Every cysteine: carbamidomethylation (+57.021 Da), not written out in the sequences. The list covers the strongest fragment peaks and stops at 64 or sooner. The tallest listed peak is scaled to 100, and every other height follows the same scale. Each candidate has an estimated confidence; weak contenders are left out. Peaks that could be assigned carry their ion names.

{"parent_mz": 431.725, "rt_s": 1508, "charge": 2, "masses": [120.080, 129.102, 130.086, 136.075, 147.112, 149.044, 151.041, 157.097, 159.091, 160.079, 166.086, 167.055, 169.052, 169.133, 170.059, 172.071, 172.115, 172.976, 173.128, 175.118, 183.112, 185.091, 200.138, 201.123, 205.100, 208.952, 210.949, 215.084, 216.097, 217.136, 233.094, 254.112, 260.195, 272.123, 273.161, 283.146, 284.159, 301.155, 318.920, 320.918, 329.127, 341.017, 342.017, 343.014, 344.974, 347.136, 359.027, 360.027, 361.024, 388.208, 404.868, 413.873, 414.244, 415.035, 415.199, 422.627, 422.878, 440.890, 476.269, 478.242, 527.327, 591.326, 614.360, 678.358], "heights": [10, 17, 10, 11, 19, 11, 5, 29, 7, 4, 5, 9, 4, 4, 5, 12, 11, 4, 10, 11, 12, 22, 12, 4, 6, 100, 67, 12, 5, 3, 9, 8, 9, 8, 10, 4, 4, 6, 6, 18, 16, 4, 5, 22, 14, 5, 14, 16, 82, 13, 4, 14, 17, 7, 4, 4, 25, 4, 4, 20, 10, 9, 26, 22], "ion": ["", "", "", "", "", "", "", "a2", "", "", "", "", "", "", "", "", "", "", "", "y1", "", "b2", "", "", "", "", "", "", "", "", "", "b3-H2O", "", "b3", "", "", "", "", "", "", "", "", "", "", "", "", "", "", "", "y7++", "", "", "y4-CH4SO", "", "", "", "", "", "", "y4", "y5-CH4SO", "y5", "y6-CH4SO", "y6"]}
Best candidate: SPSLGVM(+15.99)R - near certain, 99%
Mods: oxidation on M7
Chemical formula: C35H63N11O12S
Monoisotopic mass: 861.4378 Da
Explained intensity: 22%
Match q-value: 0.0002
Protein's organism: Mus musculus
Observed mass: 861.435 Da
Residues the ladder does not order: G5-M7

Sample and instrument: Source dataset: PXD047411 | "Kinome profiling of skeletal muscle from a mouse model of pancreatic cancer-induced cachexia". Organism of origin: Mus musculus. Protein cleavage by trypsin. MS2 spectra: HCD, acquired on Q Exactive HF.